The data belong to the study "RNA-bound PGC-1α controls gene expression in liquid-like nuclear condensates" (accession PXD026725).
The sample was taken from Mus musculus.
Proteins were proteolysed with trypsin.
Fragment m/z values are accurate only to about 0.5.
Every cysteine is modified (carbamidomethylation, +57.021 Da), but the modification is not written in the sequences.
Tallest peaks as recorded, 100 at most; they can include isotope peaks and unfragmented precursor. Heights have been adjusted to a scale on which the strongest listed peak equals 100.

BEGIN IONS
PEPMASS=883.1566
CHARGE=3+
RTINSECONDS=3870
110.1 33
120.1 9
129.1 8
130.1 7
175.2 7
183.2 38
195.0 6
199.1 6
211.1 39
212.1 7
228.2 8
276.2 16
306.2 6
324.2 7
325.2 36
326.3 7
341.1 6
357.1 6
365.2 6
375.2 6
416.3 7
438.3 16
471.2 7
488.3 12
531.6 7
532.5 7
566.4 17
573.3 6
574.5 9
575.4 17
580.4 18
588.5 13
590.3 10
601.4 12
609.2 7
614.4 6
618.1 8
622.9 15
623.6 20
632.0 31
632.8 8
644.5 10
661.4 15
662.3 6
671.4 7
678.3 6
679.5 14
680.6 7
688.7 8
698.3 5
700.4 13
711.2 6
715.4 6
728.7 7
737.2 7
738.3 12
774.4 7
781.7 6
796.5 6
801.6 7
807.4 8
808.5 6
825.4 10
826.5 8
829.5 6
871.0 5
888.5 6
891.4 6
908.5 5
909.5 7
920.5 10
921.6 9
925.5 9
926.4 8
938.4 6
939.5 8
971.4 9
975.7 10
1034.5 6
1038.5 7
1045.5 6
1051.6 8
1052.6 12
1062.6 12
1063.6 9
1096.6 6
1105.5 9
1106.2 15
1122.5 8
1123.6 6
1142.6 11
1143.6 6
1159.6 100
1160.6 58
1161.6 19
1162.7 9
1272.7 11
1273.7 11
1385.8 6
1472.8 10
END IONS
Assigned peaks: y1 +R at 175.2; y2 +T at 276.2; y5 +GKE at 590.3; y6 +A at 661.4; y7 +L at 774.4; y8 +N at 888.5; y9(2+) +S at 488.3; y10 +S at 1062.6; y11 +P at 1159.6; y11(2+) at 580.4; y12 +L at 1272.7; y13 +L at 1385.8; y14 +S at 1472.8; y20(2+) at 1105.5; b2 +IP at 211.1; b3 +L at 324.2; b4 +N at 438.3; b6 +PY at 698.3; b8 +LN at 925.5; b9 +L at 1038.5; b10(2+) +H at 588.5; b11(2+) +S at 632.0; b23(3+) at 825.4; y5-NH3 at 573.3; y10-NH3 at 1045.5; y11-NH3 at 1142.6; b3-H2O at 306.2; b8-NH3 at 908.5; b12-H2O(2+) at 679.5; a2 at 183.2; y18(2+) or y9 at 975.7; immonium H at 110.1; y6 13C at 662.3; y10 13C at 1063.6; y11-NH3 13C at 1143.6; y11 13C at 1160.6
Suggested sequence: IPLNPYLNLHSLLPSSNLAGKETR
Assignment confidence: 0.99
Modified residues: none
Molecular formula: C119H195N33O35
Calculated mass: 2646.4493 Da
Bond coverage: 18 of 23